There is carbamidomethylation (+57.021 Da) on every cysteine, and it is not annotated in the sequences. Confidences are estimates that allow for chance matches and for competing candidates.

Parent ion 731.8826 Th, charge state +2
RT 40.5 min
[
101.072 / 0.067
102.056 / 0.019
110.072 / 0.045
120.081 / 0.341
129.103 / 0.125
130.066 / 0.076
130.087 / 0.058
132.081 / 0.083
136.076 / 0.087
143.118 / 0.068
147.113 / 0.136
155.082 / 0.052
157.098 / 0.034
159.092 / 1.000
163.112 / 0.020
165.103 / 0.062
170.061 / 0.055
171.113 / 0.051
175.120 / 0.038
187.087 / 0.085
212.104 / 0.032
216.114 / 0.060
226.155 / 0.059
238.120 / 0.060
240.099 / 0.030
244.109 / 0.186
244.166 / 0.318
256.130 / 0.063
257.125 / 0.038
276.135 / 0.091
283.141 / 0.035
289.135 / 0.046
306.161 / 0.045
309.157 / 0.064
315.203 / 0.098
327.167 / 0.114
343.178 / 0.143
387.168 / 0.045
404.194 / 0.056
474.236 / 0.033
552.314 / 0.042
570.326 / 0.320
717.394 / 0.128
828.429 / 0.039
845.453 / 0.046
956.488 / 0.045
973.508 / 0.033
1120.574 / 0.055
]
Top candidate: VGWFQQFPGTAPK
Certainty: 0.75
Could also be: another sequence or form, 0.25
Measured neutral mass: 1461.751 Da
Marked peaks:
| m/z | ion |
|---|---|
| 147.113 | y1 |
| 244.166 | y2 |
| 315.203 | y3 |
| 570.326 | y6 |
| 717.394 | y7 |
| 845.453 | y8 |
| 973.508 | y9 |
| 1120.574 | y10 |
| 157.098 | b2 |
| 343.178 | b3 |
| 130.087 | y1-NH3 |
| 226.155 | y2-H2O |
| 552.314 | y6-H2O |
| 828.429 | y8-NH3 |
| 956.488 | y9-NH3 |
| 129.103 | a2 |
| 155.082 | internal PG |
| 216.114 | internal GW-CO |
| 238.120 | internal PGT-H2O |
| 244.109 | internal GW |
| 256.130 | internal PGT |
| 257.125 | internal QQ |
| 276.135 | internal FQ |
| 327.167 | internal PGTA |
| 404.194 | internal FQQ |
| 101.072 | immonium Q |
| 120.081 | immonium F |
| 159.092 | immonium W |

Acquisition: Organism(s): Equus caballus. Sample conditions: material: synovial fluid; extract: native (no depletion). Cleavage enzyme: trypsin. Measured on Q Exactive.